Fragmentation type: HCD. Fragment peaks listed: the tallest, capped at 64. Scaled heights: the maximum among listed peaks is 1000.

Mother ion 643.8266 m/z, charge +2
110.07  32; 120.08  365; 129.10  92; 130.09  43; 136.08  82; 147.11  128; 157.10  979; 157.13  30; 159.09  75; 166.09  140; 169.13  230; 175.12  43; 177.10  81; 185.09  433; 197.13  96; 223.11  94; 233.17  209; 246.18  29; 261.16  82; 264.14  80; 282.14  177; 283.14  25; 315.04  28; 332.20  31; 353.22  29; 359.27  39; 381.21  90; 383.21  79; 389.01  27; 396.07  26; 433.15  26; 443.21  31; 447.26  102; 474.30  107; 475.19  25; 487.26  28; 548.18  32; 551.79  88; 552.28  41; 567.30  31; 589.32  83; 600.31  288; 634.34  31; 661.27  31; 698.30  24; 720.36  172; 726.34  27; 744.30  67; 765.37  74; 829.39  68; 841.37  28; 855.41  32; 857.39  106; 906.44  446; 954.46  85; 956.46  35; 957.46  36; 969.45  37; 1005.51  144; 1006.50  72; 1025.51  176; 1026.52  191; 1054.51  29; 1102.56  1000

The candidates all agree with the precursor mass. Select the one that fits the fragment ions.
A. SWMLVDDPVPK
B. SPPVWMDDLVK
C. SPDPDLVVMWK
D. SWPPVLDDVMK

SPPVWMDDLVK, option B. Tally of matched b and y ions: 2 for A, 15 for B, 6 for C and 4 for D.

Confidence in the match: firm
Labelled peaks: y1 (147.11) | y2 (246.18) | y3 (359.27) | y4 (474.30) | y5 (589.32) | y6 (720.36) | y7 (906.44) | y8 (1005.51) | y9 (1102.56) | y9++ (551.79) | y10++ (600.31) | b2 (185.09) | b3 (282.14) | b4 (381.21) | b5 (567.30) | y1-H2O (129.10) | y1-NH3 (130.09) | b3-H2O (264.14) | a2 (157.10) | a4 (353.22) | int(PV-CO) (169.13) | int(PV) (197.13) | int(PVW) (383.21) | int(WMD) (433.15) | int(DDLV) (443.21) | int(WMDD) (548.18) | int(PVWMDD) (744.30) | W immonium (159.09)